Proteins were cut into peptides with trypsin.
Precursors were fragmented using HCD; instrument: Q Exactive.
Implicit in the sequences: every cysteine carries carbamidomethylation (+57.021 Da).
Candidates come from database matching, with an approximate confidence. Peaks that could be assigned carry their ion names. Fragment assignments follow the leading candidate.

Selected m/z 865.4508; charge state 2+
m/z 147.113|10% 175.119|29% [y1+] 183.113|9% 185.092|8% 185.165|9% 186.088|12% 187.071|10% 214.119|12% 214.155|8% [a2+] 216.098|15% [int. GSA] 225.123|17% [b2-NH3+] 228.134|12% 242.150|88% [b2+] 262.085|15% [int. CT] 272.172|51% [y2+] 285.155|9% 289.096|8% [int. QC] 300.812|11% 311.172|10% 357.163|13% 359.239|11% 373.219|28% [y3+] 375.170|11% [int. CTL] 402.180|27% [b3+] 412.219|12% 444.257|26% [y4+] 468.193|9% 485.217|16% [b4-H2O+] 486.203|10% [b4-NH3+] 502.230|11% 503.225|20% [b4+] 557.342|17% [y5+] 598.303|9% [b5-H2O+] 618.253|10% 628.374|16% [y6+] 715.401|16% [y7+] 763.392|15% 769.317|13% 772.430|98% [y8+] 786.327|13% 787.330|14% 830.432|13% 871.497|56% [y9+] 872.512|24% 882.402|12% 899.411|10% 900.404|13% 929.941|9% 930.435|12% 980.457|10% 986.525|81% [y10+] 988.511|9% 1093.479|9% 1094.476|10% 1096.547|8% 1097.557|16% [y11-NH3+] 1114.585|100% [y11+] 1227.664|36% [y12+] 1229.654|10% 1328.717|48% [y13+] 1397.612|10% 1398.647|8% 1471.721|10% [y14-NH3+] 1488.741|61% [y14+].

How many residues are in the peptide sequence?
16 residues in total.

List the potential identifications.
IQCTLQDVGSALATPR - confident

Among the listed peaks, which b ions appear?
b2, b3 and b4.

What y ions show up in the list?
y1, y2, y3, y4, y5, y6, y7, y8, y9, y10, y11, y12, y13 and y14.

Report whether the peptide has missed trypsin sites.
No missed cleavages.